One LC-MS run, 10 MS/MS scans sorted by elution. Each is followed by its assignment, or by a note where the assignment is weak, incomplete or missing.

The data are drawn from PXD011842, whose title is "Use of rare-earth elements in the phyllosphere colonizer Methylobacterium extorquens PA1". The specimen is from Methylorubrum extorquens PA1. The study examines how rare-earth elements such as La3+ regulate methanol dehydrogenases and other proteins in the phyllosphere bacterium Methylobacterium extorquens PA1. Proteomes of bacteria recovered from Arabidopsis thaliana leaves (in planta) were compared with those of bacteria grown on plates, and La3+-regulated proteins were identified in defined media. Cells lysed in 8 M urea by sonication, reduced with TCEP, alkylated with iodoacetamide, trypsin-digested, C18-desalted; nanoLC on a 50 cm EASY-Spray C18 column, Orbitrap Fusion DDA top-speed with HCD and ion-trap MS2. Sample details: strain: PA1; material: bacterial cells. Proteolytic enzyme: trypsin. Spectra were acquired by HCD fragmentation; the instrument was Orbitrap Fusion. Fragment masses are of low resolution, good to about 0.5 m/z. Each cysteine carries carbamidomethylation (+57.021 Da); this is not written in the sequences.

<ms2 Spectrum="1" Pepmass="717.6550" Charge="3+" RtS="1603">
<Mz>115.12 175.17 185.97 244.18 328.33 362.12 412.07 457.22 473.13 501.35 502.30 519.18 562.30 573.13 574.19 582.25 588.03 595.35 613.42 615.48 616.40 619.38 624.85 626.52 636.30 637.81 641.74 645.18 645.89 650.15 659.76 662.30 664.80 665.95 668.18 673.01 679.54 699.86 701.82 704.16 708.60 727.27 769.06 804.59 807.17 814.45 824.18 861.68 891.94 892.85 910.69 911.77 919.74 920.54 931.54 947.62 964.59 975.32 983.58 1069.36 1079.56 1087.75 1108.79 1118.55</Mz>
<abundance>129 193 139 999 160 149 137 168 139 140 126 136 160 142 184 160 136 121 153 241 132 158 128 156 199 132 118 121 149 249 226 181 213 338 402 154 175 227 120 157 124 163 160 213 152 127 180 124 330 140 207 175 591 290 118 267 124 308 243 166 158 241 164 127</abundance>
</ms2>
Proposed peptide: [Carbamyl]-AAQDDAAHLHADGSEGQTASR (confidence 85%)
Modifications: carbamylation on the N-terminus; Elemental formula: C84H131N31O36; Intensity explained: 30%; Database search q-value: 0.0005
Ion assignments:
y(2)-H2O 244.18
y(18)++ 919.74
b(7)-H2O 668.18
y(19)++ 983.58
y(13)++ 664.80
y(16)++ 804.59
y(1) 175.17
y(15)++ 769.06
y(5) 562.30
y(6) 619.38
b(11)++ 573.13
b(2) 185.97
b(1) 115.12

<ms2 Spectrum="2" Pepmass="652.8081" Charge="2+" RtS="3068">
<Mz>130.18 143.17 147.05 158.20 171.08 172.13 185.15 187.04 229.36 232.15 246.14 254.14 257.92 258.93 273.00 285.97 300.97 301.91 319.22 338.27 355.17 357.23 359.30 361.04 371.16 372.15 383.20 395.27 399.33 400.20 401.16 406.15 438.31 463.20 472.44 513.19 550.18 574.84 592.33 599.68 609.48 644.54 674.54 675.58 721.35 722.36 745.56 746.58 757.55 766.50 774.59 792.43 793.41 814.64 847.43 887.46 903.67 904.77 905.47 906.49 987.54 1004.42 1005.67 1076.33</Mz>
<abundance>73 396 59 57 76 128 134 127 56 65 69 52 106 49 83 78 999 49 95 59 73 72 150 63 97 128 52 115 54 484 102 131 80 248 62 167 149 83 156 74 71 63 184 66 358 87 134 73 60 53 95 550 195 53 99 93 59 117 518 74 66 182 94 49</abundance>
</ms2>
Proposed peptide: [Carbamyl]-AGEVIAEEGSSGR (confidence 90%)
Modifications: carbamylation on the N-terminus; Elemental formula: C51H85N17O23; Intensity explained: 57%; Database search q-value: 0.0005
Ion assignments:
b(3) 300.97
y(8) 792.43
y(9) 905.47
b(4) 400.20
y(7) 721.35
y(5) 463.20
y(8) isotope 793.41
y(10) 1004.42
b(5) 513.19
y(6) 592.33
y(4) 406.15
a(4) 372.15
b(2) 172.13
b(4) isotope 401.16
y(3) 319.22
y(9)-H2O 887.46
y(7) isotope 722.36
a(3) 273.00
y(9) isotope 906.49
y(10)-NH3 987.54
y(2) 232.15
y(1)-NH3 158.20

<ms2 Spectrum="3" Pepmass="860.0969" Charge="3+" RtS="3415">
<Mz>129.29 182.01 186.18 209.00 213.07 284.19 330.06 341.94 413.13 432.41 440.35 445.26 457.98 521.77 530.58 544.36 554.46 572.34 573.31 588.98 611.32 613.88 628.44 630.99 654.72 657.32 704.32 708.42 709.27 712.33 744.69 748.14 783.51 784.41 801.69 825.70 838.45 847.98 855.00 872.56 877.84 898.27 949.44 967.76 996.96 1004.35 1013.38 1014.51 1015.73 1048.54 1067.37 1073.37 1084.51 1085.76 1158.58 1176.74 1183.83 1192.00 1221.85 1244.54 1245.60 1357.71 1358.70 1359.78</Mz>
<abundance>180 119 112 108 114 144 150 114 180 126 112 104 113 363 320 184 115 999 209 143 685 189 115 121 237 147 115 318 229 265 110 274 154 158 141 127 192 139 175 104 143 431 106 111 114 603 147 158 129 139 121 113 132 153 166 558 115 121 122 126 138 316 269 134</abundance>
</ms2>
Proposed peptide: no reliable match

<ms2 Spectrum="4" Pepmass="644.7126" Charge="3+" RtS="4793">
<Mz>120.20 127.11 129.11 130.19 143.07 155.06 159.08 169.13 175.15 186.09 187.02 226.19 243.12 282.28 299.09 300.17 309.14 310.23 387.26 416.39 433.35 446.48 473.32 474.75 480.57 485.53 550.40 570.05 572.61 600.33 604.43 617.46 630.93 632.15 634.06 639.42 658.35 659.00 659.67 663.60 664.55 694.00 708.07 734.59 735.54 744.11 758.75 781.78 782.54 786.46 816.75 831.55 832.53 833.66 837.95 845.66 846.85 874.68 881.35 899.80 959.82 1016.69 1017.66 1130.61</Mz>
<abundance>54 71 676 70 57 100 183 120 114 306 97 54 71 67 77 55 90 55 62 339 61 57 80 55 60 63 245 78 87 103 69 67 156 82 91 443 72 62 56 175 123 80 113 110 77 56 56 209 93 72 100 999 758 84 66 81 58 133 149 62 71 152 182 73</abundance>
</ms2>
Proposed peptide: [Carbamyl]-KAQFVWLGKPAIYLVR (confidence 60%); or K[Carbamyl]AQFVWLGKPAIYLVR (confidence 15%)
These differ only in where the modification sits.
Ion assignments under the best match:
y(7) 831.55
y(7)++ 416.39
b(3)++ 186.09
y(4) 550.40
y(13)++ 781.78
immonium W 159.08
y(5) 663.60
y(9) 1016.69
y(15)++ 881.35
y(1) 175.15
y(12)++ 708.07
y(6) 734.59
b(5)-NH3 or b(10)++ 600.33
b(5)++ 309.14
y(14)++ 845.66
b(6)-NH3 786.46
b(2) 243.12
b(5) 617.46
y(3) 387.26
y(8)++ 480.57
b(2)-NH3 226.19
immonium F 120.20

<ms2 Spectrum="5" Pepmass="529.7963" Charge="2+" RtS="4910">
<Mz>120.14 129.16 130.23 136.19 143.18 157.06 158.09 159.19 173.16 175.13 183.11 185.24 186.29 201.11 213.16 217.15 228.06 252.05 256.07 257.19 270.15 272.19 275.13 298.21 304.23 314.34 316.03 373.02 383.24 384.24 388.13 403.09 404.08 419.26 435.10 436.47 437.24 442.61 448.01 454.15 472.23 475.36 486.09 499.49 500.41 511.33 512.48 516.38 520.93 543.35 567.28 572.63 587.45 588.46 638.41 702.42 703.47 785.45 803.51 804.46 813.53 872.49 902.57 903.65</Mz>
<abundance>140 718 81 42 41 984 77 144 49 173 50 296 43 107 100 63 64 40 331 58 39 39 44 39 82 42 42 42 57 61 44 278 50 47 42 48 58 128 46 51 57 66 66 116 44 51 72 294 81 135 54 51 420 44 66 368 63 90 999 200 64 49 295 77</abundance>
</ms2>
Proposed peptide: [Carbamyl]-LVTDALVER (confidence 90%)
Modifications: carbamylation on the N-terminus; Elemental formula: C45H79N13O16; Intensity explained: 63%; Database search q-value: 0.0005
Ion assignments:
y(7) 803.51
b(1) 157.06
a(1) 129.16
y(5) 587.45
y(6) 702.42
b(2) 256.07
y(8) 902.57
y(4) 516.38
y(7) isotope 804.46
y(1) 175.13
b(5) 543.35
y(7)-H2O 785.45
y(2) 304.23
prec-H2O++ 520.93
y(8) isotope 903.65
b(6)-H2O 638.41
y(6) isotope 703.47
b(4) 472.23
y(5) isotope 588.46

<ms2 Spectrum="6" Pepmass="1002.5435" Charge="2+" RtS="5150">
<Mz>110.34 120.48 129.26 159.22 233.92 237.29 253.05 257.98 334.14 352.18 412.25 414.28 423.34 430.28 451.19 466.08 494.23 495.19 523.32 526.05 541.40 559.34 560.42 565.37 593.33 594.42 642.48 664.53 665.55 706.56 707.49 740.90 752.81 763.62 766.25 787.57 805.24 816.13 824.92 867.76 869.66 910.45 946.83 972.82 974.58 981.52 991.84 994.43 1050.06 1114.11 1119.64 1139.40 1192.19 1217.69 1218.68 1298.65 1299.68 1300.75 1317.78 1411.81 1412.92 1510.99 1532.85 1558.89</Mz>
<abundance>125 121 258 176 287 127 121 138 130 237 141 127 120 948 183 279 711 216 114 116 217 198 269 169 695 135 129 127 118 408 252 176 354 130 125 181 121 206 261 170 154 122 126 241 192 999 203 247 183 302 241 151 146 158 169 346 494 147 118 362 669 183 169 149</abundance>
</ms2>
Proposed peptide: [Carbamyl]-VVDHVLGQVQVVEEPVSK (confidence 85%)
Modifications: carbamylation on the N-terminus; Elemental formula: C88H146N24O29; Intensity explained: 37%; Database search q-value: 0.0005; Organism: Methylorubrum extorquens
Ion assignments:
y(4) 430.28
b(4) 494.23
b(5) 593.33
b(12)-NH3 1299.68
y(13)++ 706.56
y(13) 1411.81
y(12) 1298.65
y(5)-H2O 541.40
b(4) isotope 495.19
y(5) 559.34
y(14) 1510.99
y(7) 787.57
a(5) 565.37
b(11) 1217.69
b(12)-NH3 isotope 1300.75
y(4)-H2O 412.25
b(5) isotope 594.42

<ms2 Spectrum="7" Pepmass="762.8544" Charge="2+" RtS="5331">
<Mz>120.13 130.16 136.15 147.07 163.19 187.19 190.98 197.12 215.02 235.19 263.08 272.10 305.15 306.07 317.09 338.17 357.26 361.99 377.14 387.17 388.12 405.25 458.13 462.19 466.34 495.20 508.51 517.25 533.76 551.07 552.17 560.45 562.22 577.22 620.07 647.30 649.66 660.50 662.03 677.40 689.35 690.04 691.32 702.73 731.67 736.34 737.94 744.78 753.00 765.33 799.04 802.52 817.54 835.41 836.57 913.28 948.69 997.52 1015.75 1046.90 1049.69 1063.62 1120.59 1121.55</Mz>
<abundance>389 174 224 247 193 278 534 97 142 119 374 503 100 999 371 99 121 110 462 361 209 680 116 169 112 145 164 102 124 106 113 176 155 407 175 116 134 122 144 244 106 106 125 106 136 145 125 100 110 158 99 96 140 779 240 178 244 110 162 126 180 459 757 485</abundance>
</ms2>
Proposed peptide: [Carbamyl]-FDVGDLASCEAGIK (confidence 90%)
Modifications: carbamylation on the N-terminus; Elemental formula: C64H101N17O24S; Intensity explained: 56%; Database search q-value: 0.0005
Ion assignments:
b(2) 306.07
y(8) 835.41
y(11) 1120.59
b(3) 405.25
b(1) 190.98
y(11) isotope 1121.55
a(3) 377.14
y(10) 1063.62
b(5) 577.22
immonium F 120.13
y(3) 317.09
b(3)-H2O 387.17
y(1) 147.07
y(9) 948.69
y(6) 677.40
y(8) isotope 836.57
a(1) 163.19
y(1)-NH3 130.16
b(4) 462.19
y(5) 517.25

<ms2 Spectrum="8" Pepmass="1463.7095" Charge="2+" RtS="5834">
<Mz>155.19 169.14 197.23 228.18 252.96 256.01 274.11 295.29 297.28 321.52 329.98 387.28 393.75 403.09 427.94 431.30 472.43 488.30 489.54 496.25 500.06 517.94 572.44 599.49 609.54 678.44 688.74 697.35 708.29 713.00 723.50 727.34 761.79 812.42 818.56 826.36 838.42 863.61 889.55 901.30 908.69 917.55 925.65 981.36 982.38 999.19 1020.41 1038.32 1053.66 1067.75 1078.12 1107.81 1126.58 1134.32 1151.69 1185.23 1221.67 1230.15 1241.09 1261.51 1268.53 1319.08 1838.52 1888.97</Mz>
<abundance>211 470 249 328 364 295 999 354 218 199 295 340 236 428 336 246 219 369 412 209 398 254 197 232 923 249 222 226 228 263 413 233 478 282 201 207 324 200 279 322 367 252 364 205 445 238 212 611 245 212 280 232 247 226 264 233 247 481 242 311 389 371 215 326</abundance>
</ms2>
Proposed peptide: ASGTEAPVVLLSPACASYDQFPNFEVR with an M+1 precursor (confidence 90%)
Modifications: only the fixed ones; Elemental formula: C130H197N33O42S; Intensity explained: 20%; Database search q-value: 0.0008; Organism: Methylorubrum extorquens
Ion assignments:
y(2) 274.11
b(11) 1038.32
y(3) 403.09
y(7) 908.69
b(10) 925.65
y(15)++ 901.30
b(9) 812.42
y(9) 1151.69
y(22)++ 1241.09
b(11)-H2O 1020.41

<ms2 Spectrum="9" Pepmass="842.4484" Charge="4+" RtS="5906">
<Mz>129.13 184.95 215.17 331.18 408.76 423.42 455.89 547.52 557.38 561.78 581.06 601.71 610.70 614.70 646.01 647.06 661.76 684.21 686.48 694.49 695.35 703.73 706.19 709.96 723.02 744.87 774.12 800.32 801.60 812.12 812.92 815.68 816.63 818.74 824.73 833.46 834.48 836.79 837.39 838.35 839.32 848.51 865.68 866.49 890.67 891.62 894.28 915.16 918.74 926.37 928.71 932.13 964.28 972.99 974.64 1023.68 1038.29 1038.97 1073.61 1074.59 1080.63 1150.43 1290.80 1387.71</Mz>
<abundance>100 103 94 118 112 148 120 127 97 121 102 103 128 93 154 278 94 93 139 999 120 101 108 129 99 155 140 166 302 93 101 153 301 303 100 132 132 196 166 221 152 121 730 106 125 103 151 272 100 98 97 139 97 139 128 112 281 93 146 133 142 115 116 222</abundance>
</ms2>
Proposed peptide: LLSHLLNVTTQAMDVGALTPPLWGFEEREK with an M+1 precursor (confidence 98%)
Modifications: none; Elemental formula: C152H241N39O45S; Intensity explained: 45%; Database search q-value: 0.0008; Organism: Methylorubrum extorquens
Ion assignments:
y(11)++ 694.49
y(15)++ 865.68
b(15)++ 818.74
y(13)++ 801.60
y(18)++ 1038.29
y(16)++ 915.16
y(11) 1387.71
y(6) 837.39
y(12)++ 744.87
y(10)++ 646.01
y(7) 894.28
y(19)++ 1073.61
y(8) 1080.63
y(17)++ or y(26)+++ 972.99
b(9)-NH3 974.64
b(8) 890.67
y(10) 1290.80
y(1)-H2O 129.13
b(20)++ 1038.97

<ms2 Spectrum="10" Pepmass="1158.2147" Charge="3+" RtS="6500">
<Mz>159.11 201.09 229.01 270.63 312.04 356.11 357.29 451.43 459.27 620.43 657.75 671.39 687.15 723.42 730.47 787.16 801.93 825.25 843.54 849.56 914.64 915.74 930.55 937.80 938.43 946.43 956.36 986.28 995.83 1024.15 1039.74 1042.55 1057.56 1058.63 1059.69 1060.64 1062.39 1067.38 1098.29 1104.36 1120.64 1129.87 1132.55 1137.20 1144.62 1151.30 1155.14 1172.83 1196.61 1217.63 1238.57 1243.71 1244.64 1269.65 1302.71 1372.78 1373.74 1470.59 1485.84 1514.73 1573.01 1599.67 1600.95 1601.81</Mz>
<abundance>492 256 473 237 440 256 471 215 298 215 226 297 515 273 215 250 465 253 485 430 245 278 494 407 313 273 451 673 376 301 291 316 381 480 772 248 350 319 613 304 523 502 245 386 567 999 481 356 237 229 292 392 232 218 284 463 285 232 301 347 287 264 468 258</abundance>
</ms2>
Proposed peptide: no peptide assigned